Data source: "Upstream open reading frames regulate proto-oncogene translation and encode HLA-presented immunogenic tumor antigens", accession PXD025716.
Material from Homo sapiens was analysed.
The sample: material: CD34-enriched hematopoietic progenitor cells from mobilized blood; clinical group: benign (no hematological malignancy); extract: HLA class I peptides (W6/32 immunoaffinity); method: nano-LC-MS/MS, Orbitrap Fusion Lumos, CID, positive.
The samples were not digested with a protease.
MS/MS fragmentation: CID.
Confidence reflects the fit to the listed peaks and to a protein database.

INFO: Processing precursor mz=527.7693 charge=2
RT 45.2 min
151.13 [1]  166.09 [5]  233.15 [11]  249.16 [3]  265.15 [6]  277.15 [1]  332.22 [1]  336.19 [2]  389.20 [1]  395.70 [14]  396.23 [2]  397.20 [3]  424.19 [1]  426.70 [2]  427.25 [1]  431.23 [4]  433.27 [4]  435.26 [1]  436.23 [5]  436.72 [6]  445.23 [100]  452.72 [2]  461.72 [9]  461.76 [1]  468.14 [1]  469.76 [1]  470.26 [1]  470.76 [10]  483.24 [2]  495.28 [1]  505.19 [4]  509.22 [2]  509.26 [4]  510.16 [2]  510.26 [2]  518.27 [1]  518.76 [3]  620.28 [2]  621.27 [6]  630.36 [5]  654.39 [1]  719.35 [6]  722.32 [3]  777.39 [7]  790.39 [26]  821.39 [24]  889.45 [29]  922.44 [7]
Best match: RYDGQVAVF (high, 99%)
Mods: none | Formula: C48H71N13O14 | Calculated mass: 1053.5243 Da | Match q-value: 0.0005 | Precursor neutral mass: 1053.524 Da
Labelled peaks:
* 166.09 = y1
* 265.15 = y2
* 336.19 = y3
* 395.70 = b7 2+
* 435.26 = y4
* 436.23 = b8-H2O 2+
* 436.72 = b8-NH3 2+
* 445.23 = b8 2+
* 518.76 = prec-H2O 2+
* 620.28 = b5
* 719.35 = b6
* 790.39 = b7
* 889.45 = b8